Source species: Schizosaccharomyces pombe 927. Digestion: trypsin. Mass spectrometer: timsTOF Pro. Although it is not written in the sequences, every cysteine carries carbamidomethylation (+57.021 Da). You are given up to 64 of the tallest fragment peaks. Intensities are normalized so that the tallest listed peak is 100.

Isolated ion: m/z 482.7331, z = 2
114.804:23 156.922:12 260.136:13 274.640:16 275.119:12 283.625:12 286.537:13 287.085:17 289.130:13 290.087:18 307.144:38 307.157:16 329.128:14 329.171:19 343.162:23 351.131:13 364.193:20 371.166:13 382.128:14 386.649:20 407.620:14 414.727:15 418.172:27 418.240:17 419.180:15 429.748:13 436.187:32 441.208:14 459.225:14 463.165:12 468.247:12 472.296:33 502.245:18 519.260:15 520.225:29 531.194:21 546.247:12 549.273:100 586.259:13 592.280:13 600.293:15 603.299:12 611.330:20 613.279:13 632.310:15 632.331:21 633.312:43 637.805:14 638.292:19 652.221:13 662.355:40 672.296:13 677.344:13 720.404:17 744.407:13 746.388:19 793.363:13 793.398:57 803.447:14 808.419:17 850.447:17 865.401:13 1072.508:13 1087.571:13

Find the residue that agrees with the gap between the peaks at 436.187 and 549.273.
gap=113.086; residue=leucine or isoleucine (L/I); residue mass=113.084

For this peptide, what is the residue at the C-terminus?
Lysine [K].

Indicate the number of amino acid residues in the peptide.
Length: 8 residues.

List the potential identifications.
GNMIIECK - high

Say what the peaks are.
549.27 [y_4]; 793.40 [y_6]; 662.36 [y_5]; 307.14 [y_2]; 436.19 [y_3]; 418.17 [y_3-H2O]; 275.12 [a_3]